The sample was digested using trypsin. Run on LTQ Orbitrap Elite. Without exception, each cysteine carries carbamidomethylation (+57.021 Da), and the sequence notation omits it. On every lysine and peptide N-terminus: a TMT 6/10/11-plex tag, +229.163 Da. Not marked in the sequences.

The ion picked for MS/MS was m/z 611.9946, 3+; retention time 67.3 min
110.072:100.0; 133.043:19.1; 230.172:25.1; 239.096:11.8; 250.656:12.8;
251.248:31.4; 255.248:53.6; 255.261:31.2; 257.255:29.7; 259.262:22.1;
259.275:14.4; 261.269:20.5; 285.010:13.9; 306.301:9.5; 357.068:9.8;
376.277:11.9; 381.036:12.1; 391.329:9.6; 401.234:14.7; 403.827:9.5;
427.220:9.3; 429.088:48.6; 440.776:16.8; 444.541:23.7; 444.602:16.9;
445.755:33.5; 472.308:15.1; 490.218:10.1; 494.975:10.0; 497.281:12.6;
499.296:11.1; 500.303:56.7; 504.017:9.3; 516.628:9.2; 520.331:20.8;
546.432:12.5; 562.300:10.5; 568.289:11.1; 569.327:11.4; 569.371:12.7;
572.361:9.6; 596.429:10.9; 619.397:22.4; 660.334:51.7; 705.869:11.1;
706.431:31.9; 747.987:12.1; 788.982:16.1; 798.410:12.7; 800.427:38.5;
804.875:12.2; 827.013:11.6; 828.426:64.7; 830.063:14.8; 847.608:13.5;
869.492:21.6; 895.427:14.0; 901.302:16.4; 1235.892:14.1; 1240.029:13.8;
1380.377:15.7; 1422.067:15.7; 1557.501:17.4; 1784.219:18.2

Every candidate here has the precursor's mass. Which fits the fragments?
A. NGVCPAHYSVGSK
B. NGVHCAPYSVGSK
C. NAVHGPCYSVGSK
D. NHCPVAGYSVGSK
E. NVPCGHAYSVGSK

Answer: A
Matches among the b and y ions: 9 for A, 7 for B, 5 for C, 5 for D and 5 for E.

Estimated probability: 0.99
Peak assignments: Imm-H = 110.072, Imm-C(cam) = 133.043, tag ion = 230.172, y1 = 376.277, b2 = 401.234, a3 = 472.308, b3 = 500.303, y3 = 520.331, y4 = 619.397, b4 = 660.334, y5 = 706.431, a6 = 800.427, b6 = 828.426, y6 = 869.492